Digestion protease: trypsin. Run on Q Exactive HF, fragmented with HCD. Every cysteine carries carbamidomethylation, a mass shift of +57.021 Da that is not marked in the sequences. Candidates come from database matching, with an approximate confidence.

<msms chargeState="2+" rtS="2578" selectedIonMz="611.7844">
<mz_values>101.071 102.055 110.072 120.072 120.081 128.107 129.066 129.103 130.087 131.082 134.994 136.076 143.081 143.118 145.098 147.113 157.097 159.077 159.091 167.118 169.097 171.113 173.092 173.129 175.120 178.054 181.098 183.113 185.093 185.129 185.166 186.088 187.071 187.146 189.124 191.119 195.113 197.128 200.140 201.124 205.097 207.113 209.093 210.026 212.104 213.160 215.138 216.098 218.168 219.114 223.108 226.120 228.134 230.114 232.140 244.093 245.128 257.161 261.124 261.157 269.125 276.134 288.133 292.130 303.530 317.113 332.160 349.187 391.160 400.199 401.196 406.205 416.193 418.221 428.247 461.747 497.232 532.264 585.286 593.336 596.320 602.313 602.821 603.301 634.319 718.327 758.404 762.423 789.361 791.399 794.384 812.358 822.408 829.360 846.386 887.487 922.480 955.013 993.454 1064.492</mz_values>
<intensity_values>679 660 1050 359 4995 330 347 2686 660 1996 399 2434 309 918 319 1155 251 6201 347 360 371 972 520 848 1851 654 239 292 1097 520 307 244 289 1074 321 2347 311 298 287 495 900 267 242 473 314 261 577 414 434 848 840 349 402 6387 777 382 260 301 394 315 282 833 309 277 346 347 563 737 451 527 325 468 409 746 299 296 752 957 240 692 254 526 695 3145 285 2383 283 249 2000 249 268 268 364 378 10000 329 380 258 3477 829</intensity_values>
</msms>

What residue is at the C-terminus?
Arginine, i.e. R.

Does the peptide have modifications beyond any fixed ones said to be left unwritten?
No, none to report.

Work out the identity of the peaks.
y1 175.120, y2 232.140, y3 418.221, y4 532.264, y5 603.301, y6 718.327, y7 789.361, y8 846.386, y9 993.454, y9^2 497.232, y10 1064.492, b2 159.077, b3 230.114, y3-NH3 401.196, y8-NH3 829.360, b3-H2O 212.104, b5-H2O 416.193, a2 131.082, internal GA-CO 101.071, internal GA 129.066, internal AA 143.081, internal AN 186.088, internal AD 187.071, internal AF-CO 191.119, internal FG 205.097, internal AF 219.114, internal GAD 244.093, internal AFG 276.134, internal FGAD 391.160, imm(F) 120.081, imm(W) 159.091

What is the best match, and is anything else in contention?
SAAFGADANWGR
Assignment confidence: 99%

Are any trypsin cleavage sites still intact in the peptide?
None were missed.

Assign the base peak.
The identity of the m/z 846.386 peak is y8: the last 8 residues (GADANWGR), charge 1+.

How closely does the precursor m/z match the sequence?
Computed m/z 611.7836, giving +1.3 ppm error.

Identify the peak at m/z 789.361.
Ion y7 is the peak at m/z 789.361: the last 7 residues (ADANWGR), charge 1+.